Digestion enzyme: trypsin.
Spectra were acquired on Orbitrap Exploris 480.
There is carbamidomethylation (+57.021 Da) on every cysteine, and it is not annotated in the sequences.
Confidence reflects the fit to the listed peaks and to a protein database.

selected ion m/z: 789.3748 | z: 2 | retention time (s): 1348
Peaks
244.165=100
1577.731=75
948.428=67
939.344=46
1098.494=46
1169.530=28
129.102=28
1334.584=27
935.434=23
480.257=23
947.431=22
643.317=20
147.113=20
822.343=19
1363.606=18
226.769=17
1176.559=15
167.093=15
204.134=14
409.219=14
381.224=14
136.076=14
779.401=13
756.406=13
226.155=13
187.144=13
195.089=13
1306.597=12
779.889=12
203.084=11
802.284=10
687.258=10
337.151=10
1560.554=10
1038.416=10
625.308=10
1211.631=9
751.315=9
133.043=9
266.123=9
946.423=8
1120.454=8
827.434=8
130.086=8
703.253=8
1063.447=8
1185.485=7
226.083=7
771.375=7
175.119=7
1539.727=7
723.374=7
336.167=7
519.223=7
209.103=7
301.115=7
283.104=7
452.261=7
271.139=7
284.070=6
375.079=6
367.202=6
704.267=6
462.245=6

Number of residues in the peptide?
14 residues.

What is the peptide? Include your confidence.
TLGHAYIATMCDPK
Certainty: 99%

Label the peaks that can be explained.
244.165 [y2]; 1098.494 [y9]; 1169.530 [y10]; 129.102 [y1-H2O]; 1334.584 [b12]; 935.434 [y8]; 480.257 [b5]; 643.317 [b6]; 147.113 [y1]; 822.343 [y7]; 1363.606 [y12]; 167.093 [int(GH-CO)]; 409.219 [b4]; 381.224 [a4]; 136.076 [imm. Y]; 756.406 [b7]; 226.155 [y2-H2O]; 187.144 [a2]; 195.089 [int(GH)]; 1306.597 [y11]; 625.308 [b6-H2O]; 751.315 [y6]; 133.043 [imm. C(cam)]; 266.123 [int(GHA)]; 827.434 [b8]; 130.086 [y1-NH3]; 519.223 [y4]; 209.103 [int(HA)]; 452.261 [a5]; 462.245 [b5-H2O]